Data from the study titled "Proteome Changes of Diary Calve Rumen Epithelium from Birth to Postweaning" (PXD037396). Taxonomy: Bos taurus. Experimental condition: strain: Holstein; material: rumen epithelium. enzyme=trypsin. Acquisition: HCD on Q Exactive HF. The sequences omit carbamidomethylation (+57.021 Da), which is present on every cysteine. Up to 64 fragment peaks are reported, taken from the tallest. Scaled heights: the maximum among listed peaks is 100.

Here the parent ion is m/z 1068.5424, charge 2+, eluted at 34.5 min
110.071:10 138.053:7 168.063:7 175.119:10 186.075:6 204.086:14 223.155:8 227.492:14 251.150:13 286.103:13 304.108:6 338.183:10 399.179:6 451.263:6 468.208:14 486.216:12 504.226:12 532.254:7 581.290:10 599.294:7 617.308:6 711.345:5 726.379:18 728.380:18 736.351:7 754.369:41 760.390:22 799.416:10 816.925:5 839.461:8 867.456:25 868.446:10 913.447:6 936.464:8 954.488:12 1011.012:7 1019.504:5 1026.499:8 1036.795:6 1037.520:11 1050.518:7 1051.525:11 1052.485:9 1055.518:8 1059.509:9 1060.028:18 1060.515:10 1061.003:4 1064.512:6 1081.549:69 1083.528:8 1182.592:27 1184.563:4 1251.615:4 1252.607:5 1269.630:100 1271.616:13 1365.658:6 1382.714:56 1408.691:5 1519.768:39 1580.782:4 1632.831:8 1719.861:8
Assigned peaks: 175.119 = y1 +R, 338.183 = y2 +Y, 532.254 = y4 +GH, 728.380 = y6 +PV, 799.416 = y7 +A, 913.447 = y8 +N, 1081.549 = y10 +PA, 1182.592 = y11 +T, 1269.630 = y12 +S, 1382.714 = y13 +L, 1519.768 = y14 +H, 760.390 = y14^2, 1632.831 = y15 +L, 816.925 = y15^2, 1719.861 = y16 +S, 1011.012 = y19^2 +STL, 304.108 = b3 +DST, 504.226 = b5 +LS, 617.308 = b6 +L, 754.369 = b7 +H, 867.456 = b8 +L, 954.488 = b9 +S, 1055.518 = b10 +T, 1408.691 = b14, 711.345 = y6-NH3, 1064.512 = y10-NH3, 1251.615 = y12-H2O, 1252.607 = y12-NH3, 1365.658 = y13-NH3, 286.103 = b3-H2O, 399.179 = b4-H2O, 486.216 = b5-H2O, 599.294 = b6-H2O, 736.351 = b7-H2O, 936.464 = b9-H2O, 1037.520 = b10-H2O, 839.461 = a8, 1060.028 = parent-NH3^2, 223.155 = int(LH-CO), 251.150 = int(LH), 451.263 = int(LSLH), 110.071 = immonium H
Candidates: {"DSTLSLHLSTPANAPVGHYR": "very high, 99%"}
Mods: none; Elemental formula: C93H146N28O30; Calculated monoisotopic mass: 2135.0760 Da; Precursor error: -2.7 ppm; Intensity explained: 77%; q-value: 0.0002; Source protein: Protein-glutamine gamma-glutamyltransferase 2 (TGM2, P51176); Position in protein: 97-116; Protein's organism: Bos taurus; Measured neutral mass: 2135.070 Da